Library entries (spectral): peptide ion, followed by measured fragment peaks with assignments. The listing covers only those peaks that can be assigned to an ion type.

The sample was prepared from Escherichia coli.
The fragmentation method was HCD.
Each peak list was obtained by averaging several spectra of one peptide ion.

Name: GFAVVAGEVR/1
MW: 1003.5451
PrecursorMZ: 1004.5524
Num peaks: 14
72.082 5 imm(V)
112.087 11 imm(R-NH3)
175.119 100 y1
258.108 5 AGE internal
274.187 85 y2
276.134 41 b3
347.209 16 a4
375.202 44 b4
460.252 5 y4
474.272 13 b5
514.263 10 y5-NH3
545.307 5 b6
731.373 7 b8
987.533 10 precursor-NH3
Confidence: 99%

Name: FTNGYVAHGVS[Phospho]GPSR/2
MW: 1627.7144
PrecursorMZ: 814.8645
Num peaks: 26
120.081 21 imm(F)
136.076 9 imm(Y)
175.119 21 y1
221.129 11 a2
249.123 8 b2
335.135 11 NGY internal
389.701 6 y8-H3PO4^2
416.225 23 y4
420.188 11 b4
485.247 10 y5-H3PO4
584.314 8 y6-H3PO4
584.797 10 y12-H3PO4^2
641.337 54 y7-H3PO4
641.818 23 y13-H3PO4^2
692.343 15 y14-H3PO4^2
739.311 6 y7
765.877 100 precursor-H3PO4^2
778.396 51 y8-H3PO4
849.433 70 y9-H3PO4
876.372 6 y8
890.416 9 b8
948.503 40 y10-H3PO4
1111.564 8 y11-H3PO4
1115.526 6 b11-H3PO4
1168.585 12 y12-H3PO4
1282.629 11 y13-H3PO4
Confidence: 95%